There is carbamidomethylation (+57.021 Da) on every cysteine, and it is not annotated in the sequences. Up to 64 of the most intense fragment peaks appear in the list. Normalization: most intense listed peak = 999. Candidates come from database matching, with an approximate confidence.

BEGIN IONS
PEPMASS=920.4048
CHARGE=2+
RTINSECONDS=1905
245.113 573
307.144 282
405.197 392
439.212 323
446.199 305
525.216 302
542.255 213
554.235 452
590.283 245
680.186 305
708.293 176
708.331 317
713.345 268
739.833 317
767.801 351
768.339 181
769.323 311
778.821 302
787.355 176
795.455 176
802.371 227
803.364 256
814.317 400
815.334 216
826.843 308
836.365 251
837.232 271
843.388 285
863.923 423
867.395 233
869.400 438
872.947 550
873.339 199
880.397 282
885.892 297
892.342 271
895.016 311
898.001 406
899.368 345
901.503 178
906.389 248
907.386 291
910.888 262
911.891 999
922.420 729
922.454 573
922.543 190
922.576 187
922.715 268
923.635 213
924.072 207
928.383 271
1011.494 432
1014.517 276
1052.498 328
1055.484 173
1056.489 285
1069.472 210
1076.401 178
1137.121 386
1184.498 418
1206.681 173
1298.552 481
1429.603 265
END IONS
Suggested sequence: AVNQENEQLMEDYEK (prob. 0.75)
Assigned peaks: y3 at 439.212 | b5-NH3 at 525.216 | b5 at 542.255 | y4 at 554.235 | y12-H2O++ at 769.323 | y6 at 814.317 | y13-NH3++ at 826.843 | prec-NH3++ at 911.891 | y8 at 1055.484 | y9 at 1184.498 | y10 at 1298.552

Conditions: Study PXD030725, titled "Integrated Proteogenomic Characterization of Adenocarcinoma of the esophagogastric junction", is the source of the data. In terms of species, the sample is from Homo sapiens. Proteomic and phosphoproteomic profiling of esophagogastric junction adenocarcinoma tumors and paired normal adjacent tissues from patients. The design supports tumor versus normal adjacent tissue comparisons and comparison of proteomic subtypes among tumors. Conditions of this sample: material: esophagogastric junction tissue. For digestion, trypsin was used. Spectra from autoflex.